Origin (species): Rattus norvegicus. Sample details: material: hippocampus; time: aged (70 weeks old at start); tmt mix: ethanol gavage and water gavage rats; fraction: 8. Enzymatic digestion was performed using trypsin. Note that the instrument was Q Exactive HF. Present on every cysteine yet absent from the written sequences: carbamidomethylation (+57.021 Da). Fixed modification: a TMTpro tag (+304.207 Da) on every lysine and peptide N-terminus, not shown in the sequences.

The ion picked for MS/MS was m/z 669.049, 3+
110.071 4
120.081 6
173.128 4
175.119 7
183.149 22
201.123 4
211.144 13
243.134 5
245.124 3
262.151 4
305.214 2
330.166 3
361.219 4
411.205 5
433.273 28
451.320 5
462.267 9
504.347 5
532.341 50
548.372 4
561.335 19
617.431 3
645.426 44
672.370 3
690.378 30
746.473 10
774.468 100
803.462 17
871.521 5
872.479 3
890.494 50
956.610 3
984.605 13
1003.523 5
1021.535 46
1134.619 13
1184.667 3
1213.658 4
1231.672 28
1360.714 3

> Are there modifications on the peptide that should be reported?
Negative.

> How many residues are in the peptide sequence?
A total of 15 residues.

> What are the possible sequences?
QVLEPLMSLEVTVSR
How sure: high

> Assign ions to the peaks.
y1 (175.119); y2 (262.151); y3 (361.219); y4 (462.267); y5 (561.335); y6 (690.378); y7 (803.462); y8 (890.494); y9 (1021.535); y10 (1134.619); y11 (1231.672); y12 (1360.714); b1 (433.273); b2 (532.341); b3 (645.426); b4 (774.468); b5 (871.521); b6 (984.605); y2-NH3 (245.124); y6-H2O (672.370); y8-H2O (872.479); y9-H2O (1003.523); y11-H2O (1213.658); b8-H2O (1184.667); a2 (504.347); a3 (617.431); a4 (746.473); a6 (956.610); SL-CO internal (173.128); PL-CO internal (183.149); SL internal (201.123); PL internal (211.144); LE internal (243.134); SLE internal (330.166); cleaved tag (305.214)

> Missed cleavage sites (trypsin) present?
No missed sites.